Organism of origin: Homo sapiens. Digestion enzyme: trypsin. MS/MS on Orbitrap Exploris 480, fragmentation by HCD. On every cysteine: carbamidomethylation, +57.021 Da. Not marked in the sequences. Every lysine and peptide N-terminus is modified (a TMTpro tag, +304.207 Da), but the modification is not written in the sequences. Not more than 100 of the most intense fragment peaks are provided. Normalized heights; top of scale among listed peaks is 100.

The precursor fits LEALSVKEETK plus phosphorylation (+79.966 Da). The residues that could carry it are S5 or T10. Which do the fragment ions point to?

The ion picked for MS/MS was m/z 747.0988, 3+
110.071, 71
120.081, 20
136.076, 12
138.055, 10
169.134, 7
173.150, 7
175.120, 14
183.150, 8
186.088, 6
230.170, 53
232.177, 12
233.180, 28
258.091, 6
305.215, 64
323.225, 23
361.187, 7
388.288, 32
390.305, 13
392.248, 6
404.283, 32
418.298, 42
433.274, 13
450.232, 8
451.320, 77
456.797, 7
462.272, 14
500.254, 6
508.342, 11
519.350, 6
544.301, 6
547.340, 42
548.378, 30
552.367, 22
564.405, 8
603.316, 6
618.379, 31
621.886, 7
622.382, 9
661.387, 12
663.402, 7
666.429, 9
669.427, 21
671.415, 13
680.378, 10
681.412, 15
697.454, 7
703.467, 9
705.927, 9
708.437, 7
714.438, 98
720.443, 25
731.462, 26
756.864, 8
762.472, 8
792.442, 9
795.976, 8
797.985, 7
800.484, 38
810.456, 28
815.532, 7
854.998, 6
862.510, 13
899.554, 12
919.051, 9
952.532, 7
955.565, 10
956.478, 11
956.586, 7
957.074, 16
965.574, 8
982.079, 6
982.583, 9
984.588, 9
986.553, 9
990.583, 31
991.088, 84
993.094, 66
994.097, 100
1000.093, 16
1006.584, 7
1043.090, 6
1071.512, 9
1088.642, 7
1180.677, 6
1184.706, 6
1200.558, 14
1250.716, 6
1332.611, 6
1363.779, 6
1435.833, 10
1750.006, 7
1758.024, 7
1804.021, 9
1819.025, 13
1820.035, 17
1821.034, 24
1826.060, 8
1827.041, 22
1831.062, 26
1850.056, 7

S5 is the modified position, so the peptide reads LEALS[Phospho]VKEETK. y2 at 552.367, y3 at 681.412 and y4 at 810.456 can be explained by S5 but not by T10.

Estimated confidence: very high, 99%
Assignments: 305.215 = whole tag | 390.305 = a1 | 418.298 = b1 | 451.320 = y1 | 519.350 = a2 | 547.340 = b2 | 552.367 = y2 | 618.379 = b3 | 621.886 = y5++ | 663.402 = y3-H2O | 666.429 = b7-H3PO4++ | 671.415 = y6++ | 681.412 = y3 | 703.467 = a4 | 705.927 = y7-H3PO4++ | 714.438 = precursor-H3PO4+++ | 731.462 = b4 | 762.472 = y8-H3PO4++ | 792.442 = y4-H2O | 797.985 = y9-H3PO4++ | 800.484 = b5-H3PO4 | 810.456 = y4 | 862.510 = y10-H3PO4++ | 899.554 = b6-H3PO4